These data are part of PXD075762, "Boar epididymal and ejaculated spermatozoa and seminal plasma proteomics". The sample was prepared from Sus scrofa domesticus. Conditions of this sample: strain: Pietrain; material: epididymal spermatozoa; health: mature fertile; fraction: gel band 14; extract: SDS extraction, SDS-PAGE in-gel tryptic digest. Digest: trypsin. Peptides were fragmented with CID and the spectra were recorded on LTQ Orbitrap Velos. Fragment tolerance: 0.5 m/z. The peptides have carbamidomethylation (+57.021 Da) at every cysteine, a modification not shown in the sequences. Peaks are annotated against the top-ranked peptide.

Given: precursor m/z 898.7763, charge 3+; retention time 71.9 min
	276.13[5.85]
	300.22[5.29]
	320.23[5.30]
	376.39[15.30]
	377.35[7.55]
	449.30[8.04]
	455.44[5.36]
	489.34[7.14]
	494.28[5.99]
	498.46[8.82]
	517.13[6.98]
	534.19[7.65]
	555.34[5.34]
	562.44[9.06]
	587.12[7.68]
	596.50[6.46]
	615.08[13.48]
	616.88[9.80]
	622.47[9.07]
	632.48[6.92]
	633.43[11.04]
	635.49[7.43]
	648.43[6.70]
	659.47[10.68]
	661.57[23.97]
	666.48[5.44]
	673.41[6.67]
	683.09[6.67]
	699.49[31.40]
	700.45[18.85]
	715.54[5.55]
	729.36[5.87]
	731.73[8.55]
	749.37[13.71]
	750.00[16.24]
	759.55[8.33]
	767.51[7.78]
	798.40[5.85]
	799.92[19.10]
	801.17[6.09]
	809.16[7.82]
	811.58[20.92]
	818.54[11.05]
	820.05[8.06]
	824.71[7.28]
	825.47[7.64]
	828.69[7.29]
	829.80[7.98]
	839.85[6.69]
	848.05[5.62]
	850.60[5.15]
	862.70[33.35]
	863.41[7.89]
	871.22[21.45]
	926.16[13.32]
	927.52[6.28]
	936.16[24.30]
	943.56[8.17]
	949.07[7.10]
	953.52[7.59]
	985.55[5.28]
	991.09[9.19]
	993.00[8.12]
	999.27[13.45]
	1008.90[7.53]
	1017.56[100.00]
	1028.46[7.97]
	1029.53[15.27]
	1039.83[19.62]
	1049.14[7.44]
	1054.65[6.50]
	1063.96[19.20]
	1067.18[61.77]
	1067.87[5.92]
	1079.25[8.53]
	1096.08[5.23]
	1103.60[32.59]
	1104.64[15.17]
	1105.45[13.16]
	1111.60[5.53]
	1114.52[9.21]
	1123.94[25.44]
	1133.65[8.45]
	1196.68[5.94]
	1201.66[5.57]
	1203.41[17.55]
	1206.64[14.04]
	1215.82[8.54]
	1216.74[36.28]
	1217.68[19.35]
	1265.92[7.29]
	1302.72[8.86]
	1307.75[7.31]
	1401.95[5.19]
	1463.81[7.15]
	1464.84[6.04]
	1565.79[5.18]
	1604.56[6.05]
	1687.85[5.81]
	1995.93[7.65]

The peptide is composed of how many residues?
It contains 22 residues.

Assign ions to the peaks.
y3	376.39
b3	449.30
y4	489.34
b4	562.44
a5	633.43
b5	661.57
y6	699.49
y6 isotope	700.45
y13²⁺	750.00
y7-NH3 or y20³⁺	811.58
b6	824.71
y7	828.69
y15-H2O²⁺	862.70
y16²⁺	936.16
y8	943.56
b7	953.52
y17²⁺	1017.56
y18²⁺	1067.18
y9	1103.60
y9 isotope	1104.64
y19²⁺	1123.94
b9	1196.68
y20²⁺	1216.74
b12	1463.81
b12 isotope	1464.84
b16	1995.93

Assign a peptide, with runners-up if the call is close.
1) YVWLVYEQDGPLKCDEPILSNR 0.99

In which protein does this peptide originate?
Phosphatidylethanolamine-binding protein 1 (PEBP1, A0A8D1IYQ4), residues 120 to 141.

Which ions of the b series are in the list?
b3, b4, b5, b6, b7, b9, b12 and b16.

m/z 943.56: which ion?
Identity of m/z 943.56: y8 - the last 8 residues (DEPILSNR), charge 1+.

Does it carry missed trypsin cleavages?
Missed cleavages: 1; C-terminal to K13.